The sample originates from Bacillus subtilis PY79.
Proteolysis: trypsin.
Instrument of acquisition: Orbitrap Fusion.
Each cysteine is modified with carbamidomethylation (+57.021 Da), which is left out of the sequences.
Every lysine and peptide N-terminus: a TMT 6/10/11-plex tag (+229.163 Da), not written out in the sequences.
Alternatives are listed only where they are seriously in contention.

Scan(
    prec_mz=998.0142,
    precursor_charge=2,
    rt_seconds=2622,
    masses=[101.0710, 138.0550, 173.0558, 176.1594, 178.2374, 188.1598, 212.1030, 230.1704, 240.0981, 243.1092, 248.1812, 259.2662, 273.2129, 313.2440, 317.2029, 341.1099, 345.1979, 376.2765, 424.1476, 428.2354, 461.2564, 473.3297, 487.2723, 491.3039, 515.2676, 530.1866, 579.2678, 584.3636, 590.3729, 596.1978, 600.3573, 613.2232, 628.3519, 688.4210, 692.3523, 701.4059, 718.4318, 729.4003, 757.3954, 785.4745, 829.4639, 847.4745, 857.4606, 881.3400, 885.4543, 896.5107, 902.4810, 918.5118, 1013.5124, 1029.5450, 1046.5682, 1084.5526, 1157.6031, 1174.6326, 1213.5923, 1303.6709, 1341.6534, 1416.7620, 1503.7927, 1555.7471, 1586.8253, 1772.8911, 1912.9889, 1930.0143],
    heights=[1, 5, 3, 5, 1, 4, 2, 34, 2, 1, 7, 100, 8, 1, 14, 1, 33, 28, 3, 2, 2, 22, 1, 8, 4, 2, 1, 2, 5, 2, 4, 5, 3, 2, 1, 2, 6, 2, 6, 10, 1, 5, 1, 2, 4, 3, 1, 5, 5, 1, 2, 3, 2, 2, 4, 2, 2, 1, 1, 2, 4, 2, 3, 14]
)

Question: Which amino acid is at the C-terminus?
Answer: Lysine, K.

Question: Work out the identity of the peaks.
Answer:
- y1 +K, 376.28
- y2 +D, 491.30
- y3 +V, 590.37
- y4 +Q, 718.43
- y5 +E, 847.47
- y6 +A, 918.51
- y7 +Q, 1046.57
- y8 +Q, 1174.63
- y9 +E, 1303.67
- y10 +I, 1416.76
- y11 +S, 1503.79
- b1 +N[Deamidated], 345.20
- b3 +M[Oxidation]S, 579.27
- b4 +I, 692.35
- y4-17, 701.41
- y5-18, 829.46
- y7-17, 1029.55
- y8-17, 1157.60
- y12-64, 1586.83
- b2-64, 428.24
- b3-64, 515.27
- b4-64, 628.35
- b5-64, 757.40
- b6-64, 885.45
- b7-64, 1013.51
- b8-64, 1084.55
- b9-64, 1213.59
- b10-64, 1341.65
- b12-64, 1555.75
- a1, 317.20
- imm(Q), 101.07
- intact tag, 230.17

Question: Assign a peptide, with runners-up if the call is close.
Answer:
* N[Deamidated]M[Oxidation]SIEQQAEQVDK (very strong, 99%)

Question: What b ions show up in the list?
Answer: b1, b3 and b4.

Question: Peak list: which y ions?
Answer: y1, y2, y3, y4, y5, y6, y7, y8, y9, y10 and y11.